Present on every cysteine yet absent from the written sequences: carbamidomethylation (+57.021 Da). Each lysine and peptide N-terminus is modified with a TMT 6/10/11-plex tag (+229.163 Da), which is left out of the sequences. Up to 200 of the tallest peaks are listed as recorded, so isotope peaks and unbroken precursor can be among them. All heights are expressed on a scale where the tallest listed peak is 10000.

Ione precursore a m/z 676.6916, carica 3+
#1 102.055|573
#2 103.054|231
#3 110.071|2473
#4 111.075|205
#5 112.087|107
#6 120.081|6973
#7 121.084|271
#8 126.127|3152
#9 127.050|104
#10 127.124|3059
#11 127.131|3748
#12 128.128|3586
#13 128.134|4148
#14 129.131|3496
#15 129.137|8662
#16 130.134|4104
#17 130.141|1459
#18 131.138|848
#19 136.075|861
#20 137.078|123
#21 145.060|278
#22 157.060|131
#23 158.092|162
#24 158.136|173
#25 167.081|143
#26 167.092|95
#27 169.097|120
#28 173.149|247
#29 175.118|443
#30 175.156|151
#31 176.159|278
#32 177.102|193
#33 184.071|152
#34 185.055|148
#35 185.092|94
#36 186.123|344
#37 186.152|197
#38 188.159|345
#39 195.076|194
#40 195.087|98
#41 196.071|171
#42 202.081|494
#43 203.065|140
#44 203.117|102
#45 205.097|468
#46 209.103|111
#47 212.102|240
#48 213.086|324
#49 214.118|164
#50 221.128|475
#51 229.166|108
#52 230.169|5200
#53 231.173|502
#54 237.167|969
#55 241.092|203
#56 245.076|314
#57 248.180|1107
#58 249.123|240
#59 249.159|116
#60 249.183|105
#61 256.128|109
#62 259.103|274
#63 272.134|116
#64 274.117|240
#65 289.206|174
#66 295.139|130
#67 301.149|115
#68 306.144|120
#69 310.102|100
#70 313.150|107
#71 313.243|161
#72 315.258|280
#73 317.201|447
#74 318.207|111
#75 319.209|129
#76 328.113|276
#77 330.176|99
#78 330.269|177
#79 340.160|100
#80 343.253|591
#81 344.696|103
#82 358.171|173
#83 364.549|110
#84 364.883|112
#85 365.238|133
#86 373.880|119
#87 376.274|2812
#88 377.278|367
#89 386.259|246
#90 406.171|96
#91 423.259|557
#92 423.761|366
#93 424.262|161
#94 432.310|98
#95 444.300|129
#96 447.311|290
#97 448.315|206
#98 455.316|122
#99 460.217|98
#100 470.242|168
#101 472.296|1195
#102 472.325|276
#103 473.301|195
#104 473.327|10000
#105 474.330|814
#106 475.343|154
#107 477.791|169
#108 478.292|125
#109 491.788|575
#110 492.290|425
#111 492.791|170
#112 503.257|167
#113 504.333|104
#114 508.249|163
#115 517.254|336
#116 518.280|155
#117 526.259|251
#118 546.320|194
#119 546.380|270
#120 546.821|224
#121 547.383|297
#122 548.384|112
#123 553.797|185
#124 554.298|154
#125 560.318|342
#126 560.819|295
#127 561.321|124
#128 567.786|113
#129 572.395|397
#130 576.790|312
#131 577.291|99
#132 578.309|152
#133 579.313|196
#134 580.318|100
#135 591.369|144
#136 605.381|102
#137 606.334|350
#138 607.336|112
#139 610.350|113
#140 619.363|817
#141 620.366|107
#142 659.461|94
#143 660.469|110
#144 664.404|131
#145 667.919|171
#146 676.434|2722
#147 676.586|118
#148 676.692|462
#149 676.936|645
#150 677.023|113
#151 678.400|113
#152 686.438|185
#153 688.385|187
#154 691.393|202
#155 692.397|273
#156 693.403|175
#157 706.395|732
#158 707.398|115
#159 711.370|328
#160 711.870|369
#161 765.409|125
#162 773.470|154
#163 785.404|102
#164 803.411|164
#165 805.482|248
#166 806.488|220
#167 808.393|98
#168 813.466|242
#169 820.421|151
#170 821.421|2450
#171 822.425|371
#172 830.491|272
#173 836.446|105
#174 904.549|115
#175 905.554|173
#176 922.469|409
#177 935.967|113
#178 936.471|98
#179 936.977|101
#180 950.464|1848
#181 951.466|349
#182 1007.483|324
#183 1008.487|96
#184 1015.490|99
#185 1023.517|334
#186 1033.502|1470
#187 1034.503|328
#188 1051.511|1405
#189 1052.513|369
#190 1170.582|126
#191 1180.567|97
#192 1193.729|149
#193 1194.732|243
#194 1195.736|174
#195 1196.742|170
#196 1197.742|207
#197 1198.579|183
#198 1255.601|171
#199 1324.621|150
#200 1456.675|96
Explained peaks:
ion	m/z
y2	473.33
tag reporter	129.14
F immonium	120.08
intact tag	230.17
tag reporter	128.13
tag reporter	130.13
tag reporter	127.13
tag reporter	128.13
tag reporter	129.13
tag reporter	126.13
tag reporter	127.12
y1	376.27
b5	821.42
b6	950.46
b7-H2O	1033.50
tag reporter	130.14
b7	1051.51
b2	472.30
y2++	237.17
tag reporter	131.14
b3	619.36
y2 isotope	474.33
b4	706.40
b1	343.25
E immonium	102.06
intact tag isotope	231.17
internal SN	202.08
internal TF-CO	221.13
internal FG	205.10
prec+++	676.69
a6	922.47
y3	572.40
b5 isotope	822.43
b7 isotope	1052.51
y1 isotope	377.28
b6 isotope	951.47
internal NV-CO	186.12
a7	1023.52
b7-H2O isotope	1034.50
internal DE	245.08
a1	315.26
internal GS	145.06
internal GSN	259.10
y6	830.49
F immonium isotope	121.08
y6-NH3	813.47
internal TF	249.12
internal GSN-H2O	241.09
b2 isotope	473.30
internal FG-CO	177.10
b4-H2O	688.39
y4	686.44
b8	1198.58
internal GSNV	358.17
b9	1255.60
b5-H2O	803.41
internal NV	214.12
y5	773.47
internal SN-H2O	184.07
b10-H2O	1324.62
internal SD-H2O	185.06
a3	591.37
internal SD	203.07
a2	444.30
a8	1170.58
y2-H2O	455.32
internal TFG	306.14
b4 isotope	707.40
internal SNV	301.15
a4	678.40
prec+++ isotope	677.02
b3 isotope	620.37
internal GS-H2O	127.05
b8-H2O	1180.57
b11	1456.68
internal FGSN	406.17
Candidate: LEFSDETFGSNVPK [firm]
Modified residues: only the fixed ones
Formula: C86[13C]8H144N18[15N]2O29
Calculated monoisotopic mass: 2027.0617 Da
Error: -4.3 ppm
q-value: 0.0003
From protein: Elongation factor G, mitochondrial (Gfm1, Q8K0D5)
Species: Mus musculus
Measured neutral mass: 2027.053 Da
Residues the ladder does not order: none
Another precursor seems to contribute: SFNLIVAK [z=2] - y2 447.31, y3 546.38, b3 578.31, y4 659.46, b4 691.39

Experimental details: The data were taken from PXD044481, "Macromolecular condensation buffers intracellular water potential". The biological material was derived from Mus musculus. Primary mouse lung fibroblasts were adapted for two weeks to different temperatures and medium osmolarities to study proteome and phosphoproteome adaptation to changes in water potential. Ten samples (five conditions in duplicate) were TMT-labelled, pooled and fractionated. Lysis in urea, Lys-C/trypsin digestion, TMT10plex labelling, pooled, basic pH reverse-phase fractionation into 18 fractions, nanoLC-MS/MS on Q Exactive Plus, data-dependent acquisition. Recorded for this sample: material: primary lung fibroblasts; tmt channels: control, hypoosmotic, hyperosmotic, low temperature, high temperature (duplicates) mixed in one run. enzyme=trypsin. Ions fragmented via HCD.